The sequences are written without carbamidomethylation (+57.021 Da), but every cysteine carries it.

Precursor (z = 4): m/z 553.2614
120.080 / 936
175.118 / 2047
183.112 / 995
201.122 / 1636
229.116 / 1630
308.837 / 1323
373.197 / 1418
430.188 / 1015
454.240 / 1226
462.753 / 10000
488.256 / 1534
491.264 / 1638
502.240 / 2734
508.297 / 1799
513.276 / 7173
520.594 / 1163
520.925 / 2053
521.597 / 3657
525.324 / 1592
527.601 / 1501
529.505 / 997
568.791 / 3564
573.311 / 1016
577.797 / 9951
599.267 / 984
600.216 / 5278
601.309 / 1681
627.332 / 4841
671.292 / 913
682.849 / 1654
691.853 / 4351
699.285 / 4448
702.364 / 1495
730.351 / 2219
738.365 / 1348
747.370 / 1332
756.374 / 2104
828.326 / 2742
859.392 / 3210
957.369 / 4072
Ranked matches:
- RS(ph)FEVEEVETPNSTPPRR (99%)
Molecular formula: C90H145N28O35P; Calculated mass: 2209.0165 Da; Share of listed intensity explained: 82%; Bond coverage: 9 of 17; Observed mass: 2209.016 Da; Residues the ladder does not order: R1-E4, P11-T14, P15-R17
Annotated peaks: 120.080 Imm-F; 175.118 y1; 201.122 internal EV-CO; 229.116 internal EV; 308.837 y8+++; 373.197 b3-H3PO4; 454.240 y8-NH3++; 462.753 y8++; 502.240 b4-H3PO4; 508.297 y4-NH3; 513.276 y9++; 525.324 y4; 568.791 y10-H2O++; 577.797 y10++; 600.216 b4; 601.309 b5-H3PO4; 627.332 y11++; 671.292 a5; 682.849 y12-H2O++; 691.853 y12++; 699.285 b5; 730.351 b6-H3PO4; 747.370 y13-H2O++; 756.374 y13++; 828.326 b6; 859.392 b7-H3PO4; 957.369 b7

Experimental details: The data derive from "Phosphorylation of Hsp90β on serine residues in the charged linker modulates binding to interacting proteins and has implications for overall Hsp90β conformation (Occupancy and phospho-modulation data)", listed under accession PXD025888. Taxon: Homo sapiens. Source instrument: Orbitrap Fusion.